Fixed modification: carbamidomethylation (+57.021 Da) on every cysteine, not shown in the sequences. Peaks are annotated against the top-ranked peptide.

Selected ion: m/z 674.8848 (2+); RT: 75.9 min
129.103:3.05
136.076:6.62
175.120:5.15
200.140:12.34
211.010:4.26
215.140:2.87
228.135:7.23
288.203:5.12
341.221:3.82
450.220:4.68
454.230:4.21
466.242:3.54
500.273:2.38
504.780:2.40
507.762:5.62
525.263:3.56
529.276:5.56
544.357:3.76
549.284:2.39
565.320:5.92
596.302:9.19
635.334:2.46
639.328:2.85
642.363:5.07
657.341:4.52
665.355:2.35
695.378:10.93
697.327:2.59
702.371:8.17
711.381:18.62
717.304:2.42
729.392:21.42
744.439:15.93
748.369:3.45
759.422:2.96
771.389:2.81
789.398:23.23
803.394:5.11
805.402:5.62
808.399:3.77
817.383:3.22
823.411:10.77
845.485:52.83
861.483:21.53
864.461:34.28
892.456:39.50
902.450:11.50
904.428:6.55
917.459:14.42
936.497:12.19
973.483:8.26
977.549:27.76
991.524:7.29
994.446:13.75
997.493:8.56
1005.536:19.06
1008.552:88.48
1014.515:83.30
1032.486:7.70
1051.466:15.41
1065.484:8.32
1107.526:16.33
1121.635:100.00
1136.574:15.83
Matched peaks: 175.120 (y1+ +R), 544.357 (y4+ +QLK), 744.439 (y6+ +AE), 845.485 (y7+ +T), 1008.552 (y8+ +Y), 504.780 (y8++), 1121.635 (y9+ +L), 228.135 (b2+ +NI), 341.221 (b3+ +L), 991.524 (y8-NH3+), 200.140 (a2+), 136.076 (immonium Y)
Best match: NILYTAEQLKR (confident, 98%)
Calculated mass: 1347.7510 Da
Explained intensity: 35%
Cleavages seen: 6 of 10
Species: Toxoplasma gondii
Neutral mass: 1347.755 Da
Residues the ladder does not order: N1-I2, A6-E7, Q8-K10
Likely interfering peptide: RGDVTLSYLPQSHVYQR [z=3] - 466.242 (y3+), 529.276 (b5+), 642.363 (b6+), 702.371 (y5+), 729.392 (b7+), 789.398 (y6+), 892.456 (b8+), 917.459 (y7+), 1005.536 (b9+), 1014.515 (y8+)

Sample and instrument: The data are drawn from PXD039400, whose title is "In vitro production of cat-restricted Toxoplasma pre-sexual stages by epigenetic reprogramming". Species in the dataset: Homo sapiens and Toxoplasma gondii RH. Conditions of this sample: strain: RH AP2XII-1 mAID / AP2XI-2 mAID; material: infected human foreskin fibroblast cells; genotype: AP2XII-1 and AP2XI-2 conditional double knockdown (auxin-inducible degron); treatment: indole-3-acetic acid (AP2 depletion); time: 48 h; medium: DMEM with 10% fetal bovine serum. The peptides come from proteins digested with trypsin. MS/MS acquired on Q Exactive HF.